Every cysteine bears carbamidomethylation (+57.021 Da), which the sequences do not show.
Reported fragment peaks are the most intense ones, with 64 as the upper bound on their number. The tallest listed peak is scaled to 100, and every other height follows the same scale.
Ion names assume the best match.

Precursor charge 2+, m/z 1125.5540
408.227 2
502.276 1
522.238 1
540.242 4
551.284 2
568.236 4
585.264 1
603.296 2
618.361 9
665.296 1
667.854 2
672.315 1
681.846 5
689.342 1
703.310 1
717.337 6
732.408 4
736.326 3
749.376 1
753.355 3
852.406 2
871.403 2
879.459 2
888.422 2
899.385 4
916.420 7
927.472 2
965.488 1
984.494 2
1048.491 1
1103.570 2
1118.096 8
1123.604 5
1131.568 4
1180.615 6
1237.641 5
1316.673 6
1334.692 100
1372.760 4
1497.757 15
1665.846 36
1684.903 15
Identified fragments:
1334.692 → y13
1665.846 → y16
1497.757 → y14
618.361 → y6
916.420 → b10
1180.615 → y11
1237.641 → y12
1123.604 → y10
732.408 → y7
899.385 → b10-NH3
568.236 → b7-NH3
753.355 → b9
736.326 → b9-NH3
603.296 → int(PFFNP)
408.227 → y4
888.422 → a10
667.854 → y13^2+
585.264 → b7
749.376 → y14^2+
665.296 → b8-NH3
Top candidate: GLAGS(fo)GNPAYPGGPFFNPLGFGK
Est. probability: 0.30
Measured neutral mass: 2249.093 Da

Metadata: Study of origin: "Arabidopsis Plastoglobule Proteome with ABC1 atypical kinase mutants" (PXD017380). This sample is of Arabidopsis thaliana origin. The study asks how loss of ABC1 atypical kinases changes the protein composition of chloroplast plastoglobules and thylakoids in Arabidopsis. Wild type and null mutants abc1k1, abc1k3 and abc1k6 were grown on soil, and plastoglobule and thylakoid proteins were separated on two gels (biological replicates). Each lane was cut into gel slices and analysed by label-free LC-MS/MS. Conditions of this sample: strain: Col-0; time: 2.5 weeks growth; medium: soil, 16 hour photoperiod. Enzyme: trypsin. Acquired on Q Exactive.